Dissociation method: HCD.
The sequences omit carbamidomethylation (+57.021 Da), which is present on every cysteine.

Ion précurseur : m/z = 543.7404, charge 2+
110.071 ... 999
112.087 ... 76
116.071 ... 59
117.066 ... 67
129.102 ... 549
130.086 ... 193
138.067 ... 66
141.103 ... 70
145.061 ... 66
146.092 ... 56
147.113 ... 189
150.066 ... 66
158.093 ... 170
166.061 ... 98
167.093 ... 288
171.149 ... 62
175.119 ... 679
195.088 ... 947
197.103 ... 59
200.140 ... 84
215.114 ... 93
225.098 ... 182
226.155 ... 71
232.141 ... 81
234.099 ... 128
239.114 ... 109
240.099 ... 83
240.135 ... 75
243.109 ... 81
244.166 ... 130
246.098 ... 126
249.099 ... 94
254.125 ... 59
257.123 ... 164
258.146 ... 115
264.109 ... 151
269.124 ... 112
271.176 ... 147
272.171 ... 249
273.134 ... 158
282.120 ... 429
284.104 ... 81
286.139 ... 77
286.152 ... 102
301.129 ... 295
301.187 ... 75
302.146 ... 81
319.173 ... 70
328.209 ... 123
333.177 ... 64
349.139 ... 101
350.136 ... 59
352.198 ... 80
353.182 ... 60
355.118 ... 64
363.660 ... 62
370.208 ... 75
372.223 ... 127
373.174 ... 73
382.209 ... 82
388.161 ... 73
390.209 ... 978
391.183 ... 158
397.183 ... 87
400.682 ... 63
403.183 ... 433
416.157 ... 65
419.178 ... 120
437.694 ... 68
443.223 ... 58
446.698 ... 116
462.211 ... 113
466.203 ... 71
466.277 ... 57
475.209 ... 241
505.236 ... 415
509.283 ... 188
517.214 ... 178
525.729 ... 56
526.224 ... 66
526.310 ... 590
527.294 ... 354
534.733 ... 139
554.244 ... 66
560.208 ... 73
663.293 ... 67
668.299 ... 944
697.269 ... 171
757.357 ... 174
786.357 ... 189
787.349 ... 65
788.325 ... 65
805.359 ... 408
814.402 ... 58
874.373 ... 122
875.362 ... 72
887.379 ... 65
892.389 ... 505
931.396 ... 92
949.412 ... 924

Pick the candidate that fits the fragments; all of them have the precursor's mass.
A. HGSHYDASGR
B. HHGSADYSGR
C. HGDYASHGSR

Option A, HGSHYDASGR.

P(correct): 0.99
Matched peaks:
110.071  imm(H)
390.209  y4
195.088  b2
668.299  y6
949.412  y9
175.119  y1
892.389  y8
403.183  y7^2+
282.120  b3
505.236  y5
805.359  y7
301.129  internal HY
167.093  a2
475.209  y9^2+
225.098  internal SH
697.269  b6
158.093  y1-17
391.183  a4
273.134  internal HY-28
264.109  b3-18
534.733  parent-18^2+
874.373  y8-18
419.178  b4
446.698  y8^2+
349.139  b6^2+
215.114  y2-17
931.396  y9-18
302.146  y3-17
232.141  y2
112.087  imm(R-17)
388.161  internal SHY
875.362  y8-17
466.203  y9-18^2+
319.173  y3
437.694  y8-18^2+
117.066  internal GS-28
145.061  internal GS
788.325  y7-17
416.157  internal HYD
787.349  y7-18
350.136  internal YDA
254.125  a3
197.103  internal SH-28